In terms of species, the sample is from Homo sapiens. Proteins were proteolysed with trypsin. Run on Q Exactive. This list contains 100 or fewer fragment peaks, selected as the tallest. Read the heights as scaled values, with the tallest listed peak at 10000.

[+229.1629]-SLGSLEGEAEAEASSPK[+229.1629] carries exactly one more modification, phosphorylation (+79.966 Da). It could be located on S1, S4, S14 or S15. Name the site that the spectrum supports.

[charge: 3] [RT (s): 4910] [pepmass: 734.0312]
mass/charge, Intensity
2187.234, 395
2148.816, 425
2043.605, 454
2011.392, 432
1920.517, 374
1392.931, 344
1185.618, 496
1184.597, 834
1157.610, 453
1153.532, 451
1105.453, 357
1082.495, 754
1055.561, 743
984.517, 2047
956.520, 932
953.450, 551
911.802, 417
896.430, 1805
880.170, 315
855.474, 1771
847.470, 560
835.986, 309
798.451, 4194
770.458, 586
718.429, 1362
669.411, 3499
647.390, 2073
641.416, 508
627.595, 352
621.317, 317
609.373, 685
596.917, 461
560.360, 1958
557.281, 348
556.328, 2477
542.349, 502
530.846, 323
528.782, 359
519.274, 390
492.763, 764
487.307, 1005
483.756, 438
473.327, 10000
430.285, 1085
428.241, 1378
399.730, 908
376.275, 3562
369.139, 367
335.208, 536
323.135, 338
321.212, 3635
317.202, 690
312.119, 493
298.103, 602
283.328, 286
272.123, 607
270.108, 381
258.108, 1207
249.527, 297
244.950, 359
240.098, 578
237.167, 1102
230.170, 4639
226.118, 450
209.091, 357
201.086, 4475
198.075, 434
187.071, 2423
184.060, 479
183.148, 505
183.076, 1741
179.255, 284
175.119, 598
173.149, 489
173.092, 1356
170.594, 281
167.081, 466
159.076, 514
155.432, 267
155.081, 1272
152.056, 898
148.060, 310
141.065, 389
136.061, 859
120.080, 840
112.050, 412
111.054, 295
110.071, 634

The peptide is [+229.1629]-SLGS[+79.9663]LEGEAEAEASSPK[+229.1629], with the modification on S4. Looking at b1 at 317.202, b2 at 430.285 and b3 at 487.307, the match is with S4, not with S1. Evidence: y4 at 647.390, y5 at 718.429 and b6 at 896.430. Fits S4. Does not fit S14. A fit to y3 at 560.360, y4 at 647.390 and b6 at 896.430 is obtained with S4 and not with S15.

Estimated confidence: 99%
Identified fragments:
141.065	int AS-H2O
159.076	int AS
173.092	int EA-CO
183.076	int EA-H2O
187.071	int EG
201.086	int EA
230.170	cleaved tag
237.167	y2^2
240.098	int GEA-H2O
258.108	int GEA
272.123	int AEA
317.202	b1
376.275	y1
430.285	b2
473.327	y2
487.307	b3
542.349	y3-H2O
556.328	b4-H3PO4
560.360	y3
647.390	y4
669.411	b5-H3PO4
718.429	y5
798.451	b6-H3PO4
847.470	y6
855.474	b7-H3PO4
896.430	b6
953.450	b7
984.517	b8-H3PO4
1055.561	b9-H3PO4
1082.495	b8
1153.532	b9
1184.597	b10-H3PO4